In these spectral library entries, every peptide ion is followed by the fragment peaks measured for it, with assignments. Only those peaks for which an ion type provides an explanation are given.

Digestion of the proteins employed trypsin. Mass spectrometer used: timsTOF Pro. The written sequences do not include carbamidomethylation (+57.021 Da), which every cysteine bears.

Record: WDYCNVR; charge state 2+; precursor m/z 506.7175
274.190	24 y(2)
275.080	41 internal-CN
302.108	20 b(2)
371.199	31 y(3)-NH3
438.139	38 internal-YCN
439.123	85 internal-DYC
498.202	22 p-NH3(2+)
530.245	24 y(4)-H2O
531.230	35 y(4)-NH3
548.256	398 y(4)
694.295	74 y(5)-NH3
711.321	991 y(5)
808.325	22 y(6)-H2O
809.335	92 y(6)-NH3
826.347	999 y(6)
P(correct): 99%